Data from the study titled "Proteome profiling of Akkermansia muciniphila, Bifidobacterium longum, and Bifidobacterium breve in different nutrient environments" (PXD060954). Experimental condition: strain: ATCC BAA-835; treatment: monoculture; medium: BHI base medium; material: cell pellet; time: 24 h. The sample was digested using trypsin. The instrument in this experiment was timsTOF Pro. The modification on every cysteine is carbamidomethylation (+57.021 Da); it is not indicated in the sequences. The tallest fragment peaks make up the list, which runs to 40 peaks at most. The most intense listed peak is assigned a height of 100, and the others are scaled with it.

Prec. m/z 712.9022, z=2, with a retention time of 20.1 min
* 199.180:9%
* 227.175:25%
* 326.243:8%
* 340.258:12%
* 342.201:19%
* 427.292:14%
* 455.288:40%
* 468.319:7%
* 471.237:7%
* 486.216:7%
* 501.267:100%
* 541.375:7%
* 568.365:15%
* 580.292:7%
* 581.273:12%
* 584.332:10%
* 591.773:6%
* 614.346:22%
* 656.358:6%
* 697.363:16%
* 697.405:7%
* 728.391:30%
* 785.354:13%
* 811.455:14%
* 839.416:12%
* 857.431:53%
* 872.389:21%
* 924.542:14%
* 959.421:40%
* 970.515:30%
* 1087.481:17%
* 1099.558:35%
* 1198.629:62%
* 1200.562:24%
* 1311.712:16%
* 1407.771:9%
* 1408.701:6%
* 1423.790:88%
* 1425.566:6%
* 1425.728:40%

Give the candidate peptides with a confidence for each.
{"LLVELENLPEAGK": "99%"}

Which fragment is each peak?
501.267 is y5 | 614.346 is y6 | 728.391 is y7 | 857.431 is y8 | 970.515 is y9 | 1099.558 is y10 | 1198.629 is y11 | 1311.712 is y12 | 656.358 is y12 2+ | 227.175 is b2 | 326.243 is b3 | 455.288 is b4 | 568.365 is b5 | 697.405 is b6 | 811.455 is b7 | 924.542 is b8 | 839.416 is y8-H2O | 199.180 is a2 | 427.292 is a4 | 342.201 is internal-LVE | 486.216 is internal-ELEN
Looks chimeric with: LLLQSSGFSDFGR, 2+, precursor 713.87. Ions: 340.258 is b3 | 468.319 is b4 | 785.354 is y7 | 872.389 is y8 | 959.421 is y9 | 1087.481 is y10 | 1200.562 is y11